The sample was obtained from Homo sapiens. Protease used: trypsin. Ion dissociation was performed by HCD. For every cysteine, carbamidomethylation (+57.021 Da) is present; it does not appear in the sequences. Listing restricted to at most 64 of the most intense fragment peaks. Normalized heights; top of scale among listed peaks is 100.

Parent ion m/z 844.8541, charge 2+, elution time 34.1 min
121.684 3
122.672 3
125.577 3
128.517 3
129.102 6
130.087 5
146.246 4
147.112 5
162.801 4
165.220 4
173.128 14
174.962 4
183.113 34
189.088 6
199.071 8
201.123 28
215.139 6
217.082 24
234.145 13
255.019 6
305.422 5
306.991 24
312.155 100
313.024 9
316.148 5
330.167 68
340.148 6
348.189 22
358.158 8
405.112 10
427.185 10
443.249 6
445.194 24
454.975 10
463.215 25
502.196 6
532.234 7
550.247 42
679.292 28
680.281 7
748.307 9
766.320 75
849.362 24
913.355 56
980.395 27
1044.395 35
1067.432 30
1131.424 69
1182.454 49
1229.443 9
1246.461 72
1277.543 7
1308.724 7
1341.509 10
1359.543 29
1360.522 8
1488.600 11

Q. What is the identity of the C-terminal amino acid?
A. Lysine, K.

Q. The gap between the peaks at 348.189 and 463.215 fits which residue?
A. Gap: 115.026 | Match: aspartate (D) | Residue mass: 115.027

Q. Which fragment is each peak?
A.
| m/z | ion |
|---|---|
| 147.112 | y1 |
| 234.145 | y2 |
| 348.189 | y3 |
| 463.215 | y4 |
| 550.247 | y5 |
| 679.292 | y6 |
| 766.320 | y7 |
| 913.355 | y8 |
| 1044.395 | y9 |
| 1131.424 | y10 |
| 1246.461 | y11 |
| 1359.543 | y12 |
| 680.281 | y12^2+ |
| 1488.600 | y13 |
| 201.123 | b2 |
| 330.167 | b3 |
| 443.249 | b4 |
| 1341.509 | b12 |
| 129.102 | y1-H2O |
| 130.087 | y1-NH3 |
| 532.234 | y5-H2O |
| 748.307 | y7-H2O |
| 849.362 | y8-CH4SO |
| 980.395 | y9-CH4SO |
| 1067.432 | y10-CH4SO |
| 1182.454 | y11-CH4SO |
| 1229.443 | y11-NH3 |
| 183.113 | b2-H2O |
| 312.155 | b3-H2O |
| 173.128 | a2 |
| 189.088 | int SE-CO |
| 199.071 | int SE-H2O |
| 217.082 | int SE |
| 316.148 | int LDS |
| 340.148 | int ELD-H2O |
| 358.158 | int ELD |
| 445.194 | int SELD |

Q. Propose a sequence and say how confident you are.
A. ISELDSMM(+15.99)SESDNSK (98%)

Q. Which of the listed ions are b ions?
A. b2, b3, b4 and b12.